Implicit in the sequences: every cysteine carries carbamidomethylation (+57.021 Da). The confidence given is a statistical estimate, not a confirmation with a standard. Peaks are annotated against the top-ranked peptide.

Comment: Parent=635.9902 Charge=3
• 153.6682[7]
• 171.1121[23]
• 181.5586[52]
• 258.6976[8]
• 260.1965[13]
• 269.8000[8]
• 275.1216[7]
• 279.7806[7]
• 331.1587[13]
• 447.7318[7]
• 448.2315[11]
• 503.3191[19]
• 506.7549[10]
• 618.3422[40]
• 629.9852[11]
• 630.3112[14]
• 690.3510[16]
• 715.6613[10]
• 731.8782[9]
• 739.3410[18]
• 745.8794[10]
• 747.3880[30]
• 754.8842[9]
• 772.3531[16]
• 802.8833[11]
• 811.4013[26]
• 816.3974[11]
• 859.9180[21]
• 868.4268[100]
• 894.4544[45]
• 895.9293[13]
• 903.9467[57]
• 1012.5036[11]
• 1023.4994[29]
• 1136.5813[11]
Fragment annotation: y2+ at 260.20 | y5+ at 503.32 | y6+ at 618.34 | y7+ at 747.39 | y8+ at 894.45 | y8++ at 447.73 | y9+ at 1023.50 | y10+ at 1136.58 | y12++ at 690.35 | y14++ at 811.40 | y15++ at 868.43 | y16++ at 903.95 | b2+ at 171.11 | b9+ at 1012.50 | b9++ at 506.75 | y15-NH3++ at 859.92 | precursor-H2O+++ at 629.99 | precursor-NH3+++ at 630.31
Best hit: VANNQDKLEFEDGSVLK (firm, 99%)
Precursor mass error: +0.4 ppm
Share of listed intensity explained: 69%
Bonds covered: 11 of 16
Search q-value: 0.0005
Protein's organism: Mus musculus
Precursor neutral mass: 1904.949 Da
Peptide ends: one end was not made by the enzyme
Residues whose order the peaks leave open: N4-Q5, D6-K7, G13-V15, L16-K17

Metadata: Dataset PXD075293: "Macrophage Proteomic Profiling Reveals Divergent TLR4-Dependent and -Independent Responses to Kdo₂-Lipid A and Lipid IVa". The sample was sourced from Mus musculus. Immortalized mouse bone-marrow-derived macrophages were stimulated with hexa-acylated Kdo2-lipid A or tetra-acylated lipid IVa extracellularly, by transfection, or by Pam3CSK4 priming followed by transfection (non-canonical inflammasome stimulation), and profiled by label-free proteomics. These runs are a pilot comparing acyloxyacyl hydrolase (AOAH) knockout and wild-type macrophages under double stimulation with Kdo2-lipid A. Conditions of this sample: strain: immortalized bone-marrow-derived macrophages (iBMDM); material: cells; genotype: AOAH knockout; treatment: Pam3CSK4 priming then transfected Kdo2-lipid A (double stimulation); time: 6 h priming then 24 h transfection. Cleavage enzyme: trypsin. MS instrument: LTQ Orbitrap Elite | fragmentation: HCD.